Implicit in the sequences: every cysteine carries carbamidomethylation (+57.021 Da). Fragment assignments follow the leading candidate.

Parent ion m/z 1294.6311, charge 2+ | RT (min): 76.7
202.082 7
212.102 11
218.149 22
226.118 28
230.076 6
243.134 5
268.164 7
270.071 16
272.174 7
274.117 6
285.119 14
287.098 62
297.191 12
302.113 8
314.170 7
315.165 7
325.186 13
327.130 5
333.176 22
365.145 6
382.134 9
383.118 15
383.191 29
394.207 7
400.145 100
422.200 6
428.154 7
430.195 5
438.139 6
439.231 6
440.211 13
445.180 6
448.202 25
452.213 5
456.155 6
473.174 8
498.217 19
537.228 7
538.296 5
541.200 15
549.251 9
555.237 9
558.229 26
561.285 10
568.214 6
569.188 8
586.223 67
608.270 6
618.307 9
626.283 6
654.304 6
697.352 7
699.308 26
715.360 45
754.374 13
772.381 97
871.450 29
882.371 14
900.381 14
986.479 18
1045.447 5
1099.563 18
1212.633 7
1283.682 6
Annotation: y2 +AK 218.149, y3 +D 333.176, y4 +D 448.202, y5 +L 561.285, y6 +G 618.307, y7 +P 715.360, y8 +G 772.381, y9 +V 871.450, y10 +D 986.479, y11 +L 1099.563, y12 +I 1212.633, y13 +A 1283.682, b3 +[Acetyl]-AGN 285.119, b4 +D 400.145, b5 +W 586.223, b6 +L 699.308, b8 +NS 900.381, y3-H2O 315.165, y4-H2O 430.195, y7-H2O 697.352, y8-H2O 754.374, b4-H2O 382.134, b4-NH3 383.118, b5-H2O 568.214, b8-H2O 882.371, a5 558.229, internal NS 202.082, internal GPG 212.102, internal ND 230.076, internal LE 243.134, internal PGL 268.164, internal DW-CO 274.117, internal GND 287.098, internal DW 302.113, internal LEA 314.170, internal GPGL 325.186, internal NSY 365.145, internal PGLD 383.191, internal GNDW 473.174, internal PGLDD 498.217
Candidates, best first:
* [Acetyl]-AGNDWLNSYLEAILDVGPGLDDAK (very strong, 99%)
Mods: acetylation on the N-terminus
Monoisotopic mass: 2587.2442 Da
Explained intensity: 80%
Bond coverage: 17 of 23
Neutral mass: 2587.248 Da

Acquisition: Peptides were generated by digestion with trypsin. Fragmentation was done with HCD.